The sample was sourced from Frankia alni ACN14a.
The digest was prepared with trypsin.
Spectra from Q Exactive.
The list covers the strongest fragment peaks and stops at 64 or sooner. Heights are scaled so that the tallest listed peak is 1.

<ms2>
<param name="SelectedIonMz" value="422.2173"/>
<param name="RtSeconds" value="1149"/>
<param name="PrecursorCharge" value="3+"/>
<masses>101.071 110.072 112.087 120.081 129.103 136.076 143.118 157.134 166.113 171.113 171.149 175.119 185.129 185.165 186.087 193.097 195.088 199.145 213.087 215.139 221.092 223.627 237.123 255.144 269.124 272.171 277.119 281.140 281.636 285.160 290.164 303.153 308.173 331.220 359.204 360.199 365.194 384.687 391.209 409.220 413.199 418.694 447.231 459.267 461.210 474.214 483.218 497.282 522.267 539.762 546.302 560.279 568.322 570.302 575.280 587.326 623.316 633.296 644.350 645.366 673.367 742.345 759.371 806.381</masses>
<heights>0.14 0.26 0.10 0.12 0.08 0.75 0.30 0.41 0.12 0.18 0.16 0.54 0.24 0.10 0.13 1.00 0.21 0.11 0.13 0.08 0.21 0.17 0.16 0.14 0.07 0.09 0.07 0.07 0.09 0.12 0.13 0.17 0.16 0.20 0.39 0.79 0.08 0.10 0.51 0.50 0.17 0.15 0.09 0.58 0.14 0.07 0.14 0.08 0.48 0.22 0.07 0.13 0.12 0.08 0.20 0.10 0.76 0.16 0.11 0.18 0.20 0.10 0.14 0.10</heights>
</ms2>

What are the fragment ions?
175.119: y1, 360.199: y3, 459.267: y4, 587.326: y5, 644.350: y6, 759.371: y7, 195.088: b2, 308.173: b3, 409.220: b4, 806.381: b8, 570.302: y5-17, 742.345: y7-17, 290.164: b3-18, 391.209: b4-18, 101.071: immonium Q, 110.072: immonium H, 112.087: immonium R-17

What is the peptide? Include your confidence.
HGLTPDGQVGQR (confidence 0.99)

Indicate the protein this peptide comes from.
N-acetylmuramoyl-L-alanine amidase (Cell wall hydrolase) (Autolysin) (FRAAL2794, Q0RM14), residues 33 to 44.

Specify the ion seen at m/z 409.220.
m/z 409.220 represents b4, namely the first 4 residues (HGLT), charge 1+.